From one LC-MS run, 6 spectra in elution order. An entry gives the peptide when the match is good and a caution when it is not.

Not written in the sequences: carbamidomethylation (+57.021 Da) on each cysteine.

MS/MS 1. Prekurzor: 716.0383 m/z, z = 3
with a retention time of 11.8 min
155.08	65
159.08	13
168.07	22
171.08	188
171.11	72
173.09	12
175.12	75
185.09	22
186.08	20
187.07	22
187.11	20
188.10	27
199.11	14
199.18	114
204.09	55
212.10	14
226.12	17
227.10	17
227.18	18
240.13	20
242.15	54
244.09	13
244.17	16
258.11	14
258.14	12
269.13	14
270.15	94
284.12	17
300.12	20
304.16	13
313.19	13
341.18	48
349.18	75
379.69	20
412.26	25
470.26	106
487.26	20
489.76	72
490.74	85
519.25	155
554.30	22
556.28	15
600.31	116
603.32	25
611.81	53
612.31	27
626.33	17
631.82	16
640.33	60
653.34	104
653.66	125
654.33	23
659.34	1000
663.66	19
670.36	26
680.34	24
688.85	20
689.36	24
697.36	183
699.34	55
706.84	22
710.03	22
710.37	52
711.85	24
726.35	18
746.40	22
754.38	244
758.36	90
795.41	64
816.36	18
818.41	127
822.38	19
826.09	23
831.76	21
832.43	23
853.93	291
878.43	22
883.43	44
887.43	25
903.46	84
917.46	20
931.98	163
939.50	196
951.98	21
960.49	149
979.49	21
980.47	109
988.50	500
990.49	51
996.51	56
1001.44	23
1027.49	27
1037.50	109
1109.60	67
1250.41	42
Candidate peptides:
* GLP(ox)GVAGRP(ox)GAKGP(ox)EGPP(ox)GPTGR 0.75
Observed mass: 2145.093 Da
Peaks accounted for:
ion	m/z
y1+	175.12
y5+	487.26
y6+	600.31
y7+	697.36
y7++	349.18
y8+	754.38
y9+	883.43
y15++	711.85
y17++	818.41
y18++	853.93
y20++	931.98
y21++	988.50
y21+++	659.34
b2+	171.11
b4+	341.18
y21-H2O++	979.49
a4+	313.19
p-NH3+++	710.37
internal P(ox)GV	270.15
internal EGP	284.12
internal GP(ox)E	300.12
internal P(ox)GVAGR	554.30

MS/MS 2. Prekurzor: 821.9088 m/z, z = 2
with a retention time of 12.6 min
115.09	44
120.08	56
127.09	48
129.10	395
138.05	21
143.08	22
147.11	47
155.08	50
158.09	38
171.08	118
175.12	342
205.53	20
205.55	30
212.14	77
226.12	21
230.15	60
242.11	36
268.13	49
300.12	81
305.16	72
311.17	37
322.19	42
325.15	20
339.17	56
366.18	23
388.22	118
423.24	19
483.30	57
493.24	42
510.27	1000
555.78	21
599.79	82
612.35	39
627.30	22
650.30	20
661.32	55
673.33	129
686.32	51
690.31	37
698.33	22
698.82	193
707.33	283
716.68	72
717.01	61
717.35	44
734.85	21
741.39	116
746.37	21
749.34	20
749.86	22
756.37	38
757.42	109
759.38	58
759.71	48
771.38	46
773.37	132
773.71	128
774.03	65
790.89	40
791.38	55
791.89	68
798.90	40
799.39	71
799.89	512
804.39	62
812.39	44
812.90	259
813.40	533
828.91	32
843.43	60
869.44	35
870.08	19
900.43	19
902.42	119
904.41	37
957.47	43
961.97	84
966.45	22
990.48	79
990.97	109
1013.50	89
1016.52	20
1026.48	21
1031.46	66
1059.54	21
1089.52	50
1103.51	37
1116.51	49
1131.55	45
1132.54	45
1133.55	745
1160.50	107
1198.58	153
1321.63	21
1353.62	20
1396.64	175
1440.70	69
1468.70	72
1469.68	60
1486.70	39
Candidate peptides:
* TKPREEQFN(deam)STFR at M+2 0.90
Chemical formula: C71H109N21O24
Backbone bonds with an ion: 10 of 12
Observed mass: 1641.803 Da (M+2 peak)
Peaks accounted for:
ion	m/z
y1+	175.12
y2+	322.19
y3+	423.24
y4+	510.27
y7+	900.43
b2+	230.15
b4+	483.30
b5+	612.35
b6+	741.39
b7+	869.44
b8+	1016.52
b9+	1131.55
y1-NH3+	158.09
y2-NH3+	305.16
y4-NH3+	493.24
b2-H2O+	212.14
p-NH3++	812.39
immonium F	120.08
p-NH3++ M+1	812.90
p-NH3++ M+2	813.40
b9+ M+1	1132.54
b9+ M+2	1133.55

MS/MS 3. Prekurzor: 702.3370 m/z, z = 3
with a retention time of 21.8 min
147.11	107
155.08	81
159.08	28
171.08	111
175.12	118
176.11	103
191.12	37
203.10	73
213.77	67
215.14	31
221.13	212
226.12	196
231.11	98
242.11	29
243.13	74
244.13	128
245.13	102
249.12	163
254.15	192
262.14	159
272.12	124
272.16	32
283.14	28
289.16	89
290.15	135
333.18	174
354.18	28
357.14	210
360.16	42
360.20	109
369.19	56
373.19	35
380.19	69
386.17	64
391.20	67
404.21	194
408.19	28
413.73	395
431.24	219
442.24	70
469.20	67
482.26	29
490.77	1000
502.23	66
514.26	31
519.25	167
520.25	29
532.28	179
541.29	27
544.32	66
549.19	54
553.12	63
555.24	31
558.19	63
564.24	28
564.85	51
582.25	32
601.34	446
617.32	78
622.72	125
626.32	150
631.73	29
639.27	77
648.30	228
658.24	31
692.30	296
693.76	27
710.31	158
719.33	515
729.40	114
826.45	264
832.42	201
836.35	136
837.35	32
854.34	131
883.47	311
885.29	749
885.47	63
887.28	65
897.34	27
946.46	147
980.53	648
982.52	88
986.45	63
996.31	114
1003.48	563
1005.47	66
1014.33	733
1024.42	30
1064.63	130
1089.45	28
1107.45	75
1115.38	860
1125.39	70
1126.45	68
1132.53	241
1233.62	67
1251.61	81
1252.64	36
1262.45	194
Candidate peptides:
* GSP(ox)GADGPAGAP(ox)GTPGPQGIAGQR 0.45
Observed mass: 2103.989 Da
Peaks accounted for:
ion	m/z
y1+	175.12
y3+	360.20
y4+	431.24
y5+	544.32
y6+	601.34
y7+	729.40
y8+	826.45
y8++	413.73
y9+	883.47
y9++	442.24
y10+	980.53
y10++	490.77
y11++	541.29
y13++	626.32
b5+	386.17
y11-H2O++	532.28
y13-H2O++	617.32
b11-H2O+	836.35
internal GPA	226.12
internal P(ox)GA	242.11
internal P(ox)GT	272.12
internal GPQ	283.14
internal P(ox)GAD	357.14
internal PGPQ	380.19

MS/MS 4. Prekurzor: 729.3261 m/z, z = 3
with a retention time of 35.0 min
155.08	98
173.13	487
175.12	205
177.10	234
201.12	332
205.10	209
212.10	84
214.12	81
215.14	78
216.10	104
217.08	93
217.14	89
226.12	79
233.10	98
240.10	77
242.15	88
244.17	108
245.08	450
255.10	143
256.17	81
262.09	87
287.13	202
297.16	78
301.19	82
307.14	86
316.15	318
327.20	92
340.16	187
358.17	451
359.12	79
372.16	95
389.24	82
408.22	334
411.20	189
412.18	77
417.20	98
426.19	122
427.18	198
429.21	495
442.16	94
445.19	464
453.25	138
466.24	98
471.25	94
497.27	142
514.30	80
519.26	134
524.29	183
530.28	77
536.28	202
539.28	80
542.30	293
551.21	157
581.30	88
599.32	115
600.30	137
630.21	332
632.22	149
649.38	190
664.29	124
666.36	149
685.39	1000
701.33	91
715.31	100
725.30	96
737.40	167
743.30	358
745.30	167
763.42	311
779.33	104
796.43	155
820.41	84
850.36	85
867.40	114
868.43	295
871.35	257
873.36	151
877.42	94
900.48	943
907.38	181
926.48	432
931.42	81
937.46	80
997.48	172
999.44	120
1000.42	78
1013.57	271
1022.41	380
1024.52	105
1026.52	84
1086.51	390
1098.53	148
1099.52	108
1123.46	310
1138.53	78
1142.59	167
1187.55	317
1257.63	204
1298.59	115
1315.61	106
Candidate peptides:
* N(deam)HTCNLQQTCYNLQGGFK at M+2 0.35
* NHTCN(deam)LQQTCYNLQGGFK at M+2 0.30
* NHTCNLQ(deam)QTCYNLQGGFK at M+2 0.10
* NHTCNLQQ(deam)TCYNLQGGFK at M+2 0.05
Observed mass: 2184.956 Da (M+2 peak)
Peaks accounted for under the best match:
ion	m/z
y4+	408.22
y5+	536.28
y6+	649.38
y7+	763.42
y8+	926.48
y9+	1086.51
y10+	1187.55
y11+	1315.61
y5-NH3+	519.26
y11-NH3+	1298.59

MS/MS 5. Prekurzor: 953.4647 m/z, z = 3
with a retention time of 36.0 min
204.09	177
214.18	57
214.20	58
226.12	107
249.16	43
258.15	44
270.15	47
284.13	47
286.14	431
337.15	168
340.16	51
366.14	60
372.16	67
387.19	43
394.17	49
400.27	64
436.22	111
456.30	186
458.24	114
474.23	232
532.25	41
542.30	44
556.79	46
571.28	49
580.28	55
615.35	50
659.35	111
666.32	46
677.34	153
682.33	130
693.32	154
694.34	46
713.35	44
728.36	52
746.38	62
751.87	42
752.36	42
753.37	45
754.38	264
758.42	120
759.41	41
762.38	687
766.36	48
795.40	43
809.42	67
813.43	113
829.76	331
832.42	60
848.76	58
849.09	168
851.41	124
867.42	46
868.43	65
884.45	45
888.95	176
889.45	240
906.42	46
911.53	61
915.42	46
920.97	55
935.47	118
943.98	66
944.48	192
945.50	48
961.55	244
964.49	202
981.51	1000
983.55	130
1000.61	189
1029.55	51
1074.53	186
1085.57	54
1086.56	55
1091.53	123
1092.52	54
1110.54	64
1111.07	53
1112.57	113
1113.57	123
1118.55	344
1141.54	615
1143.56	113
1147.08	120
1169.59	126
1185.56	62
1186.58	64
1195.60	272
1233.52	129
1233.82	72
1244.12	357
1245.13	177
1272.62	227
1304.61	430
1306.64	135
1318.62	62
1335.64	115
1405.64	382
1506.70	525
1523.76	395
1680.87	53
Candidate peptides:
* GEQGPPGPP(ox)GFQGLP(ox)GPSGPAGEVGKP(ox)GER 0.35
Observed mass: 2857.372 Da
Peaks accounted for:
ion	m/z
y4+	474.23
y6+	659.35
y7+	758.42
y9+	944.48
y11+	1112.57
y11++	556.79
y12+	1169.59
y14++	677.34
y16+	1523.76
y16++	762.38
y23++	1118.55
y24++	1147.08
y25++	1195.60
y26++	1244.12
y27++	1272.62
y27+++	848.76
b4+	372.16
b14+	1335.64
y16-NH3+	1506.70
y16-H2O++	753.37
y25-H2O++	1186.58
b14-NH3+	1318.62
internal GPA	226.12
internal GEV	286.14
y27+++ M+1	849.09
y11+ M+1	1113.57

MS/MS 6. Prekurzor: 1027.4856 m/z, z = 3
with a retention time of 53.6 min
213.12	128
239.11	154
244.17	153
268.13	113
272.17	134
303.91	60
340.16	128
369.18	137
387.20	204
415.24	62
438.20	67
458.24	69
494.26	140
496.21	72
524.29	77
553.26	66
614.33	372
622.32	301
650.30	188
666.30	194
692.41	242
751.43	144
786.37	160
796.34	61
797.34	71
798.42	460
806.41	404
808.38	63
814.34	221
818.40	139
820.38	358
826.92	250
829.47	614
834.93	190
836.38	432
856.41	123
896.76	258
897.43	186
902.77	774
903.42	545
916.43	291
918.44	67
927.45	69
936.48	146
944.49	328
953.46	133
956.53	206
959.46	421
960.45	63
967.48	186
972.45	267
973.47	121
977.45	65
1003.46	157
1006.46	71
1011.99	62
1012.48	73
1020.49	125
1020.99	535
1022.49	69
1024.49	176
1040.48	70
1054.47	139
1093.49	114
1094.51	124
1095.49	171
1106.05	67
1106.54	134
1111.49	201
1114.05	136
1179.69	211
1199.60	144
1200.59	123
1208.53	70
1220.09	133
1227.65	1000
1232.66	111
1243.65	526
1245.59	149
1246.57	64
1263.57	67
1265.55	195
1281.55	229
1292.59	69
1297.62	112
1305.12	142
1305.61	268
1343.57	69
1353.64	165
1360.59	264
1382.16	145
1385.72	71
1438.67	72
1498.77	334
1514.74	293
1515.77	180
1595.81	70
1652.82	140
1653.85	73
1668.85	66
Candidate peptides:
* GFP(ox)GPP(ox)GP(ox)DGLP(ox)GSMGPP(ox)GTPSVDHGFLVTR 0.55
* GFP(ox)GPP(ox)GP(ox)DGLPGSM(ox)GPP(ox)GTPSVDHGFLVTR 0.10
* GFP(ox)GPP(ox)GP(ox)DGLPGSMGP(ox)P(ox)GTPSVDHGFLVTR 0.05
Positional isomers that this scan does not fully resolve.
Observed mass: 3079.435 Da
Peaks accounted for under the best match:
ion	m/z
y6+	692.41
y7+	829.47
y7++	415.24
y8+	944.49
y11+	1227.65
y11++	614.33
y13+	1385.72
y14+	1498.77
y15+	1595.81
y15++	798.42
y16+	1652.82
y16++	826.92
y20++	1020.99
y22++	1106.05
y24++	1220.09
y26++	1305.12
y27++	1353.64
y28++	1382.16
y29++	1438.67
y29+++	959.46
b11+	1040.48
y16-NH3++	818.40
y20-H2O++	1011.99
y20-NH3++	1012.48
internal P(ox)GP	268.13
internal PP(ox)GT	369.18
internal P(ox)GPP(ox)G	438.20
internal PP(ox)GP(ox)D	496.21
internal PP(ox)GTPS	553.26
y26++ M+1	1305.61

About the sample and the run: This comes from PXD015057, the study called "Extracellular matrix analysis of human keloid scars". The sample analysed here came from Homo sapiens. Sample details: material: dermis (de-epithelialized skin); extract: 0.5 M sodium chloride (loosely bound ECM fraction). Protease: trypsin. Note that the instrument was Q Exactive.